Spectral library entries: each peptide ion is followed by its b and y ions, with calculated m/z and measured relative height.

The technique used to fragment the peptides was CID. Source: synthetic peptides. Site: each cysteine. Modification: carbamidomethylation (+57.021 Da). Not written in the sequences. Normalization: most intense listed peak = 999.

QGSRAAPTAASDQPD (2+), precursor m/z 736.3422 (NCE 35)
• [231.098,402] y2
• [359.156,110] y3
• [420.720,24] b9++
• [429.220,24] b4
• [474.183,37] y4
• [499.754,97] b11++
• [557.268,97] b12++
• [561.215,183] y5
• [571.295,463] b6
• [621.297,609] b13++
• [632.252,171] y6
• [643.802,24] y13++
• [668.347,73] b7
• [669.823,268] b14++
• [672.313,73] y14++
• [703.289,122] y7
• [769.395,97] b8
• [840.432,244] b9
• [901.390,512] y9
• [911.469,414] b10
• [972.427,61] y10
• [998.501,97] b11
• [1113.528,244] b12
• [1241.587,999] b13

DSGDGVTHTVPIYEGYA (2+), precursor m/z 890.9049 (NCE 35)
• [310.140,20] y3
• [439.182,40] y4
• [485.217,30] b10++
• [531.205,10] b6
• [602.246,130] y5
• [671.817,10] b13++
• [715.330,20] y6
• [736.339,100] b14++
• [761.365,10] y14++
• [764.849,230] b15++
• [769.311,20] b8
• [789.875,30] y15++
• [812.383,639] y7
• [833.391,90] y16++
• [846.381,999] b16++
• [870.359,30] b9
• [969.427,629] b10
• [1179.564,250] b12
• [1250.605,30] y11
• [1342.627,140] b13
• [1406.695,10] y13
• [1471.670,90] b14
• [1528.691,50] b15

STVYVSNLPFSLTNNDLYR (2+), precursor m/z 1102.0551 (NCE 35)
• [338.182,10] y2
• [451.219,40] b4
• [550.287,30] b5
• [566.293,30] y4
• [680.336,30] y5
• [751.362,10] b7
• [794.379,70] y6
• [864.446,200] b8
• [895.427,210] y7
• [958.481,70] y16++
• [1008.511,80] y8
• [1095.543,40] y9
• [1195.599,20] b11
• [1242.611,20] y10
• [1308.683,40] b12
• [1339.664,999] y11
• [1409.731,20] b13
• [1452.748,100] y12
• [1566.791,50] y13
• [1637.817,20] b15
• [1653.823,130] y14
• [1752.891,20] y15